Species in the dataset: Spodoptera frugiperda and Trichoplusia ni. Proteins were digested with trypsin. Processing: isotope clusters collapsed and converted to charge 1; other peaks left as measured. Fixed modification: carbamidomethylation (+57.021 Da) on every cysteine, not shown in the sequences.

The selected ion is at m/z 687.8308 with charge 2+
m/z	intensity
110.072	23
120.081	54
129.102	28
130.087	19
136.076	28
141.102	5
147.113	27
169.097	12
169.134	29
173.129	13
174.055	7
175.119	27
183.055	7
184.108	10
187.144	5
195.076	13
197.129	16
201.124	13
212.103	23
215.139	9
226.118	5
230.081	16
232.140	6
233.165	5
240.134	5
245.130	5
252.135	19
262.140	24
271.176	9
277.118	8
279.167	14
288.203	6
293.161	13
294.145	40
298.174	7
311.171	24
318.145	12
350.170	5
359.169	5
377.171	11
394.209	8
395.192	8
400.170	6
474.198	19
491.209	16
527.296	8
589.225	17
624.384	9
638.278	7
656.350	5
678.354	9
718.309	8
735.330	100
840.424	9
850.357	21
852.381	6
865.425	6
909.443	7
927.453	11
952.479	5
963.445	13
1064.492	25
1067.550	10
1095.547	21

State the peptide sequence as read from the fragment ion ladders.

For the precursor at m/z 687.8308 in charge state 2+, the neutral mass is 1373.647 Da.

y-ion ladder, read starting at the C-terminus, from H2O plus a proton (19.018):
y1 147.113: +128.095 = K
y2 262.140: +115.027 = D
y4 491.209: +229.069 = maybe D + N; order not shown
y5 638.278: +147.069 = F
y6 735.330: +97.052 = P
y7 850.357: +115.027 = D
y8 963.445: +113.088 = L/I
y9 1064.492: +101.047 = T
Last y ion to MH+: 310.16 = an open gap

b series read N-terminus first; origin at a proton (1.007):
b2 212.103: +211.096 = maybe N + P; order not shown
b3 311.171: +99.068 = V

These steps get as far as {211.096}VTLDPF{229.069}DK, leaving the gaps open. Read L as L or I.

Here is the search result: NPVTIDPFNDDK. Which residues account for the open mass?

The gap of 211.096 is NP, calculated 211.096.
The gap of 229.069 is ND, calculated 229.070.
Calculated mass 1373.646 Da; observed 1373.647 Da.

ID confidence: firm
Fragment matches: 120.081 (imm F) | 129.102 (y(1)-H2O) | 130.087 (y(1)-NH3) | 147.113 (y(1)) | 169.134 (internal PV-CO) | 173.129 (internal VT-CO) | 184.108 (a(2)) | 187.144 (internal TI-CO) | 195.076 (b(2)-NH3) | 197.129 (internal PV) | 201.124 (internal VT) | 212.103 (b(2)) | 215.139 (internal TI) | 245.130 (internal PF) | 262.140 (y(2)) | 293.161 (b(3)-H2O) | 294.145 (b(3)-NH3) | 298.174 (internal PVT) | 311.171 (b(3)) | 359.169 (internal PFN) | 394.209 (b(4)-H2O) | 395.192 (b(4)-NH3) | 474.198 (internal DPFN) | 491.209 (y(4)) | 589.225 (internal PFNDD) | 638.278 (y(5)) | 718.309 (y(6)-NH3) | 735.330 (y(6)) | 850.357 (y(7)) | 963.445 (y(8)) | 1064.492 (y(9))